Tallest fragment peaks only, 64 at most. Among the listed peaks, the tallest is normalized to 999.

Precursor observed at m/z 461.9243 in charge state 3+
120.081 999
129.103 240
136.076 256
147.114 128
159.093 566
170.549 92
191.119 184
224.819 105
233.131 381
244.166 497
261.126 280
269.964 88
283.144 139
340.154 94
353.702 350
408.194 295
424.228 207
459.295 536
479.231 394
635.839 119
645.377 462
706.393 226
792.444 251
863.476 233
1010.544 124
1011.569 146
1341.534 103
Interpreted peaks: y1+ 147.114, y2+ 244.166, y4+ 459.295, y5+ 645.377, y6+ 792.444, y7+ 863.476, y8+ 1010.544, y10++ 635.839, y10+++ 424.228, y1-H2O+ 129.103, int PY-CO 233.131, int PY 261.126, int PYF 408.194, int PYFA 479.231, F immonium 120.081, Y immonium 136.076, W immonium 159.093
Candidates, best first:
1. LPYFAFWSKPK, high
Modifications: none; Theoretical neutral mass: 1382.7387 Da; Explained intensity: 80%; Protein: Na(+)/H(+) antiporter subunit D (C3Y92_12760, A0A4P6I2J2); Observed mass: 1382.751 Da

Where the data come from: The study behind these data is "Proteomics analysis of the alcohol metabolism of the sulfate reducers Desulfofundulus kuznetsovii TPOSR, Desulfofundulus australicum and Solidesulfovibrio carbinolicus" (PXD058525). The proteins had been digested by trypsin. How were the spectra acquired? On Orbitrap Exploris 480, using HCD.